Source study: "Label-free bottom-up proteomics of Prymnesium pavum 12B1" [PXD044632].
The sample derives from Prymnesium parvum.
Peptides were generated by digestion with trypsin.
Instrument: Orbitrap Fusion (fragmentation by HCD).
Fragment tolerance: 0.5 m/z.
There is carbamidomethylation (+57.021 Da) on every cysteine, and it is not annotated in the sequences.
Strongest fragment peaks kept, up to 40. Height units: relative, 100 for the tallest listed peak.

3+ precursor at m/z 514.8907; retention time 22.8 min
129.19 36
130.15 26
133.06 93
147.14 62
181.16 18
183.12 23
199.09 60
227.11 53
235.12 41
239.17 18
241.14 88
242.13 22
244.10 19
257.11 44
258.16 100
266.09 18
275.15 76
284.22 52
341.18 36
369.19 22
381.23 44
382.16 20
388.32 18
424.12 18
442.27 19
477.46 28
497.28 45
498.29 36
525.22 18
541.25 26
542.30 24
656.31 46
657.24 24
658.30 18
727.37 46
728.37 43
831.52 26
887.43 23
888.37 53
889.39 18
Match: LPENTTCADCPHK - high
Modifications: only the fixed ones
Molecular formula: C62H99N19O23S2
Theoretical neutral mass: 1541.6603 Da
Mass error: -6.5 ppm
Share of listed intensity explained: 27%
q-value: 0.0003
Protein match: Arf-GAP domain-containing protein (AB1Y20_006261, A0AB34J5G3)
Taxon: Prymnesium parvum
Order taken from the database: P2-C7, A8-D9
Peak labels: 129.19 [y1-H2O]; 147.14 [y1]; 183.12 [a2]; 266.09 [y2-H2O]; 284.22 [y2]; 381.23 [y3]; 477.46 [y12 3+]; 541.25 [y4]; 656.31 [y5 or b6]; 727.37 [y6]; 887.43 [b8 or y7]